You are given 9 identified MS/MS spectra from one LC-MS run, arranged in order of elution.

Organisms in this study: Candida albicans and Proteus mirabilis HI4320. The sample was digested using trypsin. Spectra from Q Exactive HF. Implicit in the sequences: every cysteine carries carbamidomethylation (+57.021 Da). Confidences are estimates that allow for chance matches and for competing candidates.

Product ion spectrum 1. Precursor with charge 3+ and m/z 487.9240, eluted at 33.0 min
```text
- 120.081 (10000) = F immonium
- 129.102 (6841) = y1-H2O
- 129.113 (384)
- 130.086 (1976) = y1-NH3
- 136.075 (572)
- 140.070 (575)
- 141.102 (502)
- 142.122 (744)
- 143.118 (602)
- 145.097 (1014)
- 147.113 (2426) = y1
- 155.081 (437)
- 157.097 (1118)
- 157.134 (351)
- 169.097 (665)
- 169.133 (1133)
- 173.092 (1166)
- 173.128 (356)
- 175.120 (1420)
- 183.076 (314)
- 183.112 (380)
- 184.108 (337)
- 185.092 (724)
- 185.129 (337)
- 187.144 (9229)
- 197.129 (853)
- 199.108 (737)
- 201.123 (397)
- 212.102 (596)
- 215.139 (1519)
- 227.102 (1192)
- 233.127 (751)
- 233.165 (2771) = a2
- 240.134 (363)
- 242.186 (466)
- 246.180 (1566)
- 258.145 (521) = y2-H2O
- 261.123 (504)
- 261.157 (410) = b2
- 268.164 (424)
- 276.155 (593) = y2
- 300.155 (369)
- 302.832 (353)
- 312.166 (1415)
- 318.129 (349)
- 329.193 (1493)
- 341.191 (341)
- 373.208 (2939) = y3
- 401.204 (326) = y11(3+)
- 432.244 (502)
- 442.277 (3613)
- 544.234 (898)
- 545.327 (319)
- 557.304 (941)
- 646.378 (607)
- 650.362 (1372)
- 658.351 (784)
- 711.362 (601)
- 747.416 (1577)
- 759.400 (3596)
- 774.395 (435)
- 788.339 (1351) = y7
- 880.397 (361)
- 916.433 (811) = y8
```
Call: FLTALKGENDPEK 0.99
Intensity explained: 37%
Precursor neutral mass: 1460.750 Da
Residues whose order the peaks leave open: F1-L2, T3-L5, G7-D10

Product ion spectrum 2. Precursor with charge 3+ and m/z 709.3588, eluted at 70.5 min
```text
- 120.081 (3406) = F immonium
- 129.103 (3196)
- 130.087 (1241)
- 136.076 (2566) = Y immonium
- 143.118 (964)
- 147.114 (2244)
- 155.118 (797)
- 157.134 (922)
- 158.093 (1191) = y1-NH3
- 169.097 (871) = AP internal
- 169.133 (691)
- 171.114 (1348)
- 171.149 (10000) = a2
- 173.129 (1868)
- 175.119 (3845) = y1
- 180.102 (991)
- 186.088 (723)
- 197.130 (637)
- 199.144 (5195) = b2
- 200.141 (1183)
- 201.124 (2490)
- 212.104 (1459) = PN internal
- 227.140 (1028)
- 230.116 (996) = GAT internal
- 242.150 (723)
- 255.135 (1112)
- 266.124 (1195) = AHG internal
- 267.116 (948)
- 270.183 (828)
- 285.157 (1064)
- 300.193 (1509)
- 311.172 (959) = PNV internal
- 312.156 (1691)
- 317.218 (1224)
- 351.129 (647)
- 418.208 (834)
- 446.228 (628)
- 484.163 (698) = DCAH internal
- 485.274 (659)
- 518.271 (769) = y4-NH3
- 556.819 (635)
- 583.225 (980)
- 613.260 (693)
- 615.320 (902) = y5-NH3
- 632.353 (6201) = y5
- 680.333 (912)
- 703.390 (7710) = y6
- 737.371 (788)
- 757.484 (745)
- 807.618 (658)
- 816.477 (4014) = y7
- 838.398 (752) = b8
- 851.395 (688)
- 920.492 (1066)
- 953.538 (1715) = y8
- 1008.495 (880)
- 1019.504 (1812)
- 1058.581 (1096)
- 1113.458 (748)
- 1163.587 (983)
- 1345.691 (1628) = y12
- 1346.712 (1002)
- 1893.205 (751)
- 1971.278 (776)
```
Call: VVVDCAHGATYHIAPNVFR 0.90
Intensity explained: 54%
Precursor neutral mass: 2125.055 Da
Residues whose order the peaks leave open: V3-H7, A9-Y11, P15-F18

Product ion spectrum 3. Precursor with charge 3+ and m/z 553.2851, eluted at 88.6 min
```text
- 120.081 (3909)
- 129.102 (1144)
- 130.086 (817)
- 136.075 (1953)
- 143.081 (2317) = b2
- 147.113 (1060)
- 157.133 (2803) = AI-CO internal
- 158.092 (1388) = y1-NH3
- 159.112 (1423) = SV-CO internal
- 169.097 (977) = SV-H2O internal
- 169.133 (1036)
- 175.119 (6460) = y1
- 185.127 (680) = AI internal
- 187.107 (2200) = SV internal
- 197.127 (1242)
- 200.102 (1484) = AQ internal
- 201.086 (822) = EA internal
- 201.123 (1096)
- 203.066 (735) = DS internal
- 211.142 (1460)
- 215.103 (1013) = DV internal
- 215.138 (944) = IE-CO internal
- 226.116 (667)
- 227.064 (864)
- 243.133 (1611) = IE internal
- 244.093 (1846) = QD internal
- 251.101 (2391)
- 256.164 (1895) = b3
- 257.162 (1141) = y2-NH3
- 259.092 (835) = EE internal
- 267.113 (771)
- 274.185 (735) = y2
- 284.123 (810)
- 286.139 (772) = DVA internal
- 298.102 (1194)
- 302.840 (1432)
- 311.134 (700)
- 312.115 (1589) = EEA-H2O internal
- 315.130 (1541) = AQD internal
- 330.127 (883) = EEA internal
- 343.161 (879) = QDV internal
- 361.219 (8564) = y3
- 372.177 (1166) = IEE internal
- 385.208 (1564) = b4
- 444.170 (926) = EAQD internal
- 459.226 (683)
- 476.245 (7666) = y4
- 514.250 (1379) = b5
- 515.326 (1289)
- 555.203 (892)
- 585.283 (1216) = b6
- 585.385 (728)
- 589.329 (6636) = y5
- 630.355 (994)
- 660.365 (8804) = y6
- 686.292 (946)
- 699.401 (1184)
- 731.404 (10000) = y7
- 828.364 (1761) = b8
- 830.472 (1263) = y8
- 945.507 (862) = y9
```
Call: AAIEEAQDVAALDSVR 0.99
Intensity explained: 75%
Precursor neutral mass: 1656.833 Da
Residues whose order the peaks leave open: none

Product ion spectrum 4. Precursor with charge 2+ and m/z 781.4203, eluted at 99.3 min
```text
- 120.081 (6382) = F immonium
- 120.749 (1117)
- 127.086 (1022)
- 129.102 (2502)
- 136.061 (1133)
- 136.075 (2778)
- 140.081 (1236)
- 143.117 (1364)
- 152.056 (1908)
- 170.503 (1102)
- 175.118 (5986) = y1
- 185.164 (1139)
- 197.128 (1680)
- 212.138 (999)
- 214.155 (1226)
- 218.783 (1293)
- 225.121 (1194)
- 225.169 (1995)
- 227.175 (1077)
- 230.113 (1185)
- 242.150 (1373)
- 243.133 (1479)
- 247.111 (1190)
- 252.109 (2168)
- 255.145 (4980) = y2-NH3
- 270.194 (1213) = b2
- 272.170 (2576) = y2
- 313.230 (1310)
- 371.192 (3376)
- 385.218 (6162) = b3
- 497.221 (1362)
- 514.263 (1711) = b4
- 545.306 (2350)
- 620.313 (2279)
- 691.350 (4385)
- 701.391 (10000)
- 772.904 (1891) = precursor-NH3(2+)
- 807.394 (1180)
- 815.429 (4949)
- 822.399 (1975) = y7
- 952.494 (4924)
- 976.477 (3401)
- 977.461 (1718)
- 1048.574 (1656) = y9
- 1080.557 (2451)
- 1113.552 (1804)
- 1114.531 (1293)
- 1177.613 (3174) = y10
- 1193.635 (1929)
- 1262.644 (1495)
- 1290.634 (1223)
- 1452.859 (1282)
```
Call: RLDELLTSTNFPR 0.99
Intensity explained: 31%
Precursor neutral mass: 1560.826 Da
Residues whose order the peaks leave open: R1-L2, T7-F11

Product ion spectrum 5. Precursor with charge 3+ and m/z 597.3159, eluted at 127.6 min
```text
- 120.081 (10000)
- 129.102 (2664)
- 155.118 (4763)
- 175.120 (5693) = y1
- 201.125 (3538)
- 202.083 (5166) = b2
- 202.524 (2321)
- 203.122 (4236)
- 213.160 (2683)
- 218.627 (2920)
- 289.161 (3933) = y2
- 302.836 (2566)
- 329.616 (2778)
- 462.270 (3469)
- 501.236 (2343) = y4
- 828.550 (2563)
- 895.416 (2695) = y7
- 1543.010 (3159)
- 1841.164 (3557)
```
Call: SNLSLVAPLAWHPDNR 0.90
Intensity explained: 28%
Precursor neutral mass: 1788.926 Da
Residues whose order the peaks leave open: S1-N2, L3-L9, A10-H12, P13-D14

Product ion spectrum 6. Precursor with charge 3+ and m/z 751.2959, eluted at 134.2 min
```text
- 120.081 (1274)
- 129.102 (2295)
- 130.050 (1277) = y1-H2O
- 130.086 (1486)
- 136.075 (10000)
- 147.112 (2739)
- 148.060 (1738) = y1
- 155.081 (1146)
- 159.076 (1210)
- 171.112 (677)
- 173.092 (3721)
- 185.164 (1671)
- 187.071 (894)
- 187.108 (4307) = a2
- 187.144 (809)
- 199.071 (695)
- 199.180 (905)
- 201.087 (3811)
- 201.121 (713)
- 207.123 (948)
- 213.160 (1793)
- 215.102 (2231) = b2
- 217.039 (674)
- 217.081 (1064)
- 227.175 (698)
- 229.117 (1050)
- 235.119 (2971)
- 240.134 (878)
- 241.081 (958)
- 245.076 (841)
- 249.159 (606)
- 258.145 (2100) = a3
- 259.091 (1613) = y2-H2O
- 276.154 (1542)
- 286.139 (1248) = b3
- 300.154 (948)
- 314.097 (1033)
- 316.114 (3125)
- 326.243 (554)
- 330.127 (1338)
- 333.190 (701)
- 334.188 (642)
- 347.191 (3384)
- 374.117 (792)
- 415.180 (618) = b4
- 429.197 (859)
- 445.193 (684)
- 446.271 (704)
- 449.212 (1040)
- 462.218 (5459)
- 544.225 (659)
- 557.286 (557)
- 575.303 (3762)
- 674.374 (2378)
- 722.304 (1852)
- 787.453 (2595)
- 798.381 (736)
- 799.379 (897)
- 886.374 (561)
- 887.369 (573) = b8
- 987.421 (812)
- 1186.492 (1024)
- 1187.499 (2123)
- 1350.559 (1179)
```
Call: DVAEDLDEEEVDDVAEDSEE 0.90
Intensity explained: 15%
Precursor neutral mass: 2250.866 Da
Residues whose order the peaks leave open: D1-V2, D5-E8, E9-E19

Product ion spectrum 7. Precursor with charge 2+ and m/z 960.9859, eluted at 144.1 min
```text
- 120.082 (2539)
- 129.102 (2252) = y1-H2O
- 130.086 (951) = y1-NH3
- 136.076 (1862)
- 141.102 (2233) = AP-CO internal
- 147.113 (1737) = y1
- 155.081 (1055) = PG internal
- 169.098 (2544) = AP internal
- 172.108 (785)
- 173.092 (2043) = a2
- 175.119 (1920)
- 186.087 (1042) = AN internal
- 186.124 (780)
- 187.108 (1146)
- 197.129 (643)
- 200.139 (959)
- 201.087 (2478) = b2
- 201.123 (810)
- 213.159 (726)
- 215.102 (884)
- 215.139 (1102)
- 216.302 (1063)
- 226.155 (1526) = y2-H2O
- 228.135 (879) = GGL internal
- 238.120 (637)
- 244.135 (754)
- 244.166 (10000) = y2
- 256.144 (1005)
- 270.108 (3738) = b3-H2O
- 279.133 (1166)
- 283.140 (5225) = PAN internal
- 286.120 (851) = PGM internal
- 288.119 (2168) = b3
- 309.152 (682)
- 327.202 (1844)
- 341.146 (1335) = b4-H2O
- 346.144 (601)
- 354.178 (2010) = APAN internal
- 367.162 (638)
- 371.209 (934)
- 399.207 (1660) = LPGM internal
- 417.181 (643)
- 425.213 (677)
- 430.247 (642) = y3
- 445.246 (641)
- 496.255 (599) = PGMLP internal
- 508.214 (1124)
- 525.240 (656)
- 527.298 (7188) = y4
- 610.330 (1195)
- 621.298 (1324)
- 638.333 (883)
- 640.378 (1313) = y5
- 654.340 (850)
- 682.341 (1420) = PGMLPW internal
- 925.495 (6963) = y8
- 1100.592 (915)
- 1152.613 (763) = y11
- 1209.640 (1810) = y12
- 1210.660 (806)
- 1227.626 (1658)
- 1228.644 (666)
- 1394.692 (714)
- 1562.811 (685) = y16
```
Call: AESAPANAGGGLPGMLPWPK 0.99
Intensity explained: 65%
Precursor neutral mass: 1919.957 Da
Residues whose order the peaks leave open: A1-E2, P5-A8, G10-L12, P13-M15

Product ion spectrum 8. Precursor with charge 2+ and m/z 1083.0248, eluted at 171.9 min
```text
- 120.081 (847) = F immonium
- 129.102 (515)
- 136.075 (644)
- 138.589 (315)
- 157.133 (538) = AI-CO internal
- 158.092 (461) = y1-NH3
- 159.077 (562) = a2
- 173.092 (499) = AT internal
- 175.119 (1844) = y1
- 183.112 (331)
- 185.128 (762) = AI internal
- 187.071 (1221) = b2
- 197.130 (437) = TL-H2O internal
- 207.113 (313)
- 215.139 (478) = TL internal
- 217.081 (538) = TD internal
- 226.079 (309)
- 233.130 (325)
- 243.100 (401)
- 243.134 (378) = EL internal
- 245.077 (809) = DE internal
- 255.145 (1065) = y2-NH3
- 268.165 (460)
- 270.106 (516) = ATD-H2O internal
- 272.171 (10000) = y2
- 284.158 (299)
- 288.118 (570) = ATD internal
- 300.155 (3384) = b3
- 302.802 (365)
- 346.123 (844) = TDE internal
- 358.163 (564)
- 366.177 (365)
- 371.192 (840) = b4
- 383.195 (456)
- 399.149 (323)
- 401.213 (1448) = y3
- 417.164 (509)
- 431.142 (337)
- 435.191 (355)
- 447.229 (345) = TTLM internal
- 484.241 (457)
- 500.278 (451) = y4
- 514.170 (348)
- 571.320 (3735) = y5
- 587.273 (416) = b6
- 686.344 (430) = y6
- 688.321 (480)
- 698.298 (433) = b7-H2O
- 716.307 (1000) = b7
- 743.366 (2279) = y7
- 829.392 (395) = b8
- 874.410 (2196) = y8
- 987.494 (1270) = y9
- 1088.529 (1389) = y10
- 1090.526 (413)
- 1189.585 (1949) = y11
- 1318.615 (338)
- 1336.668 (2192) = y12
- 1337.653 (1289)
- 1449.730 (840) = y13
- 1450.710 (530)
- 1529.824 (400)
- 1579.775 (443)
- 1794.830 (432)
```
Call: DAIATDELFTTLMGDAVEPR 0.99
Intensity explained: 79%
Precursor neutral mass: 2164.035 Da
Residues whose order the peaks leave open: D1-A2, T5-D6

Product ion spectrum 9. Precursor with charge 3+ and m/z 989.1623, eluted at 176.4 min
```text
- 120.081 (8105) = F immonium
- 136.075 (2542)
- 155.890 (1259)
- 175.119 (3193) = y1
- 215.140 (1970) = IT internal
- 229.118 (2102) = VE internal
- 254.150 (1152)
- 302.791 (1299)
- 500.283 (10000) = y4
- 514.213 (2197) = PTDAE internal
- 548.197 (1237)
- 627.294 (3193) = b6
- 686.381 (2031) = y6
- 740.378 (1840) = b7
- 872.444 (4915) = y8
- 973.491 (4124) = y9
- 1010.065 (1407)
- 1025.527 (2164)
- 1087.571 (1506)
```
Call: LPTDAELITAFASFDESALTGESVPVER 0.90
Intensity explained: 78%
Precursor neutral mass: 2964.465 Da
Residues whose order the peaks leave open: L1-E6, I8-L19, G21-E22, S23-V24, P25-E27